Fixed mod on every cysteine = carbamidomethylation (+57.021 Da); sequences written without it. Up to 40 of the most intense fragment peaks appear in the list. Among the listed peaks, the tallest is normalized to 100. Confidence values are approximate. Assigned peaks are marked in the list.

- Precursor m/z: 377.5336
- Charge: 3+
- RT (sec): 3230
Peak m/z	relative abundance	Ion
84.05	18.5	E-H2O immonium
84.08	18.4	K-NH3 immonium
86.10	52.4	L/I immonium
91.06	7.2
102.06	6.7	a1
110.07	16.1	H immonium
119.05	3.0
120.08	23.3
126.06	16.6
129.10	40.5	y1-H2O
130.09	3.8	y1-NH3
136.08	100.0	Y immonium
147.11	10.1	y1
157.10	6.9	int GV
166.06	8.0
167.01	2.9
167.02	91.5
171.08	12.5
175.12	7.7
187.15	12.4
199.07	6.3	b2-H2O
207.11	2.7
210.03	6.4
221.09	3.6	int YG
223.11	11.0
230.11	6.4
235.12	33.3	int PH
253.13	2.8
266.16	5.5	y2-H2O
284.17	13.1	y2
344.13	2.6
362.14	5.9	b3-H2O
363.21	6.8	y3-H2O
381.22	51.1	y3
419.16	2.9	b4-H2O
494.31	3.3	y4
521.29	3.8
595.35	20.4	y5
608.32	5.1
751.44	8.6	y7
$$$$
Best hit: ESYGVTLPHK (confidence 99%)
Mods: none | Chemical formula: C51H79N13O16 | Precursor error: +1.9 ppm | Matched intensity: 66% | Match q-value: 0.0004 | Protein's organism: Mus musculus | Observed mass: 1129.579 Da | Residues whose order the peaks leave open: E1-Y3, G4-V5

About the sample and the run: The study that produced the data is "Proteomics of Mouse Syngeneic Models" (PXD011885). Sample from Mus musculus. Sample conditions: strain: F9; tumor type: teratocarcinoma; extract: membrane-enriched fraction. The peptides come from proteins digested with trypsin. The peptide ions were fragmented by HCD; the mass spectrometer was Q Exactive.